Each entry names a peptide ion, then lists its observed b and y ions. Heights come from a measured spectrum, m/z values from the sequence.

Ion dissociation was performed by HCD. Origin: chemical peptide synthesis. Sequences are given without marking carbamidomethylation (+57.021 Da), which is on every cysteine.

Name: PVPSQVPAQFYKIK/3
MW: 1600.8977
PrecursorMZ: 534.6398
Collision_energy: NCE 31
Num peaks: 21
147.113 10 y1
197.128 37 b2
260.197 7 y2
349.715 2 y5++
388.292 6 y3
497.790 28 y8++
509.272 23 b5
547.324 2 y9++
551.355 9 y4
608.340 11 b6
611.353 2 y10++
654.869 10 y11++
698.424 18 y5
703.396 66 y12++
752.930 1 y13++
776.430 2 b8
897.519 9 y7
994.572 100 y8
1051.557 1 b10
1093.641 11 y9
1308.731 2 y11

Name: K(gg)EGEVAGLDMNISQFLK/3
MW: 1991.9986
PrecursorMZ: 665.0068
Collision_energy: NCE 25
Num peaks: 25
147.113 39 y1
204.136 6 y3++
260.197 16 y2
268.166 7 y4++
368.224 5 y6++
407.265 15 y3
449.735 14 b8++
490.765 11 y8++
507.249 28 b9++
535.324 16 y4
558.252 12 b4
622.356 100 y5
629.790 9 b11++
633.332 7 y11++
657.320 38 b5
686.332 23 b12++
728.357 33 b6
735.440 48 y6
785.379 90 b7
849.483 79 y7
898.463 24 b8
980.523 35 y8
1013.490 53 b9
1095.550 48 y9
1258.573 14 b11

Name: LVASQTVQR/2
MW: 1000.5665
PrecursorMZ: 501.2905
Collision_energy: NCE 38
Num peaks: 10
175.119 22 y1
213.160 56 b2
284.197 6 b3
303.178 10 y2
402.246 9 y3
503.294 19 y4
631.352 11 y5
718.384 30 y6
789.421 100 y7
888.490 10 y8

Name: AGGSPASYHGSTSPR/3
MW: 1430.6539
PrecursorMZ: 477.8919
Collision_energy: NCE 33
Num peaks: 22
129.066 21 b2
175.119 3 y1
186.087 13 b3
272.172 3 y2
273.119 7 b4
359.204 4 y3
371.186 19 y7++
452.717 5 y8++
460.251 4 y4
496.233 21 y9++
531.752 24 y10++
547.283 8 y5
580.278 100 y11++
604.305 44 y6
623.794 8 y12++
652.305 11 y13++
680.816 23 y14++
741.364 28 y7
904.427 9 y8
991.459 12 y9
1062.496 6 y10
1159.549 2 y11

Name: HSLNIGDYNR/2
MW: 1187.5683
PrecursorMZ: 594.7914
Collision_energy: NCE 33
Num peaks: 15
175.119 14 y1
225.098 97 b2
289.162 3 y2
338.182 10 b3
452.225 71 y3
565.309 11 b5
567.252 5 y4
622.331 2 b6
624.274 46 y5
737.358 30 y6
851.401 48 y7
900.421 1 b8
964.485 76 y8
1014.464 1 b9
1051.517 100 y9

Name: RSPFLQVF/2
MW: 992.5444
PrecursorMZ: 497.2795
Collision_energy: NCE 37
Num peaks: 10
166.086 56 y1
244.140 5 b2
244.634 1 b4++
265.155 13 y2
301.176 3 b5++
341.193 1 b3
488.262 97 b4
601.346 65 b5
729.404 100 b6
828.473 7 b7

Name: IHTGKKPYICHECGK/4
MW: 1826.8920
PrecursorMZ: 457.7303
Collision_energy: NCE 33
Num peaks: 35
147.113 8 y1
204.134 12 y2
251.150 69 b2
269.161 6 b5++
315.637 9 y5++
333.208 5 b6++
352.198 8 b3
364.165 30 y3
388.504 52 y9+++
395.652 11 y6++
409.219 2 b4
431.202 6 y10+++
452.194 15 y7++
463.266 3 b8++
473.901 3 y11+++
492.908 10 y12+++
493.208 27 y4
526.590 49 y13+++
533.726 37 y8++
537.314 2 b5
542.262 1 b13+++
561.269 5 b14+++
572.277 21 y14+++
582.252 100 y9++
630.266 28 y5
646.300 15 y10++
665.409 3 b6
668.353 2 b11++
710.347 1 y11++
738.858 5 y12++
789.382 6 y13++
790.297 35 y6
903.381 23 y7
1066.444 11 y8
1163.497 10 y9

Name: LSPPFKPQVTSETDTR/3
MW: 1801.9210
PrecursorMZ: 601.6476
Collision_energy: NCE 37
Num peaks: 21
175.119 8 y1
201.123 10 b2
276.167 100 y2
384.226 7 b7++
391.194 4 y3
448.255 1 b8++
492.241 12 y4
567.275 8 y10++
621.284 8 y5
631.323 11 y11++
704.857 3 y12++
708.316 26 y6
753.383 15 y13++
801.910 13 y14++
809.364 32 y7
895.504 1 b8
908.432 11 y8
1036.491 4 y9
1133.543 62 y10
1261.638 3 y11
1408.707 2 y12

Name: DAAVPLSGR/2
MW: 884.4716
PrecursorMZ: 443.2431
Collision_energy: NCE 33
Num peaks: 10
175.119 4 y1
187.071 36 b2
258.108 48 b3
265.158 12 y5++
319.172 4 y3
357.177 2 b4
432.257 4 y4
529.309 100 y5
628.378 8 y6
699.415 9 y7